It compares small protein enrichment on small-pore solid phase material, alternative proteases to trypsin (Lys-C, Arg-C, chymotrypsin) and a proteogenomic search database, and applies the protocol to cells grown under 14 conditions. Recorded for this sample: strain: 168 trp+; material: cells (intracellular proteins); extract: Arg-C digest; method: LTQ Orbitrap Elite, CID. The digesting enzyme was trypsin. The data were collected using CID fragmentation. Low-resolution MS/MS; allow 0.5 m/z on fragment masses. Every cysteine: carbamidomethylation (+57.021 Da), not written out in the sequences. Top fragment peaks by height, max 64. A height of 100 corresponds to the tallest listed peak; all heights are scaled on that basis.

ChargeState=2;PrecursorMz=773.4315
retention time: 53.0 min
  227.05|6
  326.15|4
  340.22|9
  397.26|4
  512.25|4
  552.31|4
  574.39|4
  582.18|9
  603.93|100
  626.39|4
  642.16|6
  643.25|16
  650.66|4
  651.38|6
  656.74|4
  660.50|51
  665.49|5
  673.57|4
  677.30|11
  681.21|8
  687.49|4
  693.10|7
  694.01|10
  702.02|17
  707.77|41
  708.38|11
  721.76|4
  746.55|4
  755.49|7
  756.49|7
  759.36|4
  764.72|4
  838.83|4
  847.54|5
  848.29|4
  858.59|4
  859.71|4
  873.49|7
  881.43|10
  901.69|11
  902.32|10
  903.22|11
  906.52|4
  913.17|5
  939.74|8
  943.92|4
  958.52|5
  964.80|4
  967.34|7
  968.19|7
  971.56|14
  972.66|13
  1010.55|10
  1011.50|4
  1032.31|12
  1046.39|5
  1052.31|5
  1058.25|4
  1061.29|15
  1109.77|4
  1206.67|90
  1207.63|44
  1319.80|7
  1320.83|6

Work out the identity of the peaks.
227.05,b2
340.22,b3
582.18,y4
603.93,y10++
660.50,y11++
665.49,b6
681.21,y5
707.77,y12-H2O++
847.54,b8-H2O
881.43,y7
1010.55,y8
1011.50,y8 M+1
1206.67,y10
1207.63,y10 M+1
1319.80,y11
1320.83,y11 M+1

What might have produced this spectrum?
* LIIPVEISVYEDR | 99%

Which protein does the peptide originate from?
Large ribosomal subunit protein uL11 (rplK, Q06796), residues 52 to 64.

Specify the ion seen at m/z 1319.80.
The m/z 1319.80 peak is y11, meaning the last 11 residues (IPVEISVYEDR), charge 1+.

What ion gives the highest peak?
The ion observed at m/z 603.93 is y10++. It represents the last 10 residues (PVEISVYEDR), charge 2+.

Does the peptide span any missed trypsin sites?
No.